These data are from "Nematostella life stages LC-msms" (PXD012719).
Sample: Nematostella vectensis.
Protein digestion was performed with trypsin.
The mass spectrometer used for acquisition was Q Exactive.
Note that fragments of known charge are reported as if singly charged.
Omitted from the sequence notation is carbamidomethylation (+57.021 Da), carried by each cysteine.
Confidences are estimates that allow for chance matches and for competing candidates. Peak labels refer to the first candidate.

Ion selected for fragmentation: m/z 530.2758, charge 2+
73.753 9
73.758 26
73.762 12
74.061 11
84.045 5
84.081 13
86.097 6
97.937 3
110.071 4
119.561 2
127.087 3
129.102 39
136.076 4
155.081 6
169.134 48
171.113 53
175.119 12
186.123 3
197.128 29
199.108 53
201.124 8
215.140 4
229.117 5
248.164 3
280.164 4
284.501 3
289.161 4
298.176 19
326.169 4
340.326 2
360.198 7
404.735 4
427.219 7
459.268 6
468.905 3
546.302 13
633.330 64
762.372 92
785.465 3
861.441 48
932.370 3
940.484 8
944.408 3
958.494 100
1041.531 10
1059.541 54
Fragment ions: 175.119 is y1, 289.161 is y2, 360.198 is y3, 459.268 is y4, 546.302 is y5, 633.330 is y6, 762.372 is y7, 861.441 is y8, 958.494 is y9, 199.108 is b2, 298.176 is b3, 427.219 is b4, 940.484 is y9-H2O, 280.164 is b3-H2O, 74.061 is a1, 171.113 is a2, 1059.541 is parent, 169.134 is PV-CO internal, 197.128 is PV internal, 201.124 is VE-CO internal, 229.117 is VE internal, 326.169 is PVE internal, 84.045 is imm E-H2O
Proposed peptide: TPVESSVANR (secure)
Modified residues: none; Calculated monoisotopic mass: 1058.5356 Da; Precursor mass error: +1.3 ppm; Matched intensity: 79%; Bond coverage: 9 of 9; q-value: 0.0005; Source protein: Tartrate-resistant acid phosphatase type 5 (NEMVEDRAFT_v1g235218, A7SBE6); Residues: 43-52; Observed mass: 1058.537 Da; Order taken from the database: none